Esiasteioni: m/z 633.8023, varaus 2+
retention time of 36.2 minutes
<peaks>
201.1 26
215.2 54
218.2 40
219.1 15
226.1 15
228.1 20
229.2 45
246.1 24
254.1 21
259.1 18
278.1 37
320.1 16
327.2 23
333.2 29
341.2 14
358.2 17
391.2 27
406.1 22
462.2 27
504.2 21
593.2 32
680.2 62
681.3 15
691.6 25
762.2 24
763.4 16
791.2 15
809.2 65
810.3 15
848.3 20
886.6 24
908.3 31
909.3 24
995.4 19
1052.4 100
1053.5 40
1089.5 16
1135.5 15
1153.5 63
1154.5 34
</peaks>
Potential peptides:
#1 LDEM(+15.99)EELLMK (confidence 99%)
PTMs: oxidation on M4
Chemical formula: C53H91N11O20S2
Precursor mass error: +1.4 ppm
Intensity explained: 28%
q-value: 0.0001
Source protein: Oligopeptidase PepF (pepF, O31605)
Taxon: Bacillus subtilis
Neutral mass: 1265.590 Da
Order taken from the database: M9-K10
Interpreted peaks:
201.1 → a_2
229.2 → b_2
278.1 → y_2
358.2 → b_3
391.2 → y_3
504.2 → y_4
762.2 → y_6
848.3 → a_7
1135.5 → y_9-H2O
1153.5 → y_9
1154.5 → y_9 13C

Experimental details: Taxonomy: Bacillus subtilis subsp. subtilis NCIB 3610 = ATCC 6051 = DSM 10. Recorded for this sample: strain: NCIB 3610; material: pellicle biofilm cells; time: 32 h. Protease used: trypsin. Precursor fragmentation: HCD. MS2 resolution: low (0.5 m/z tolerance).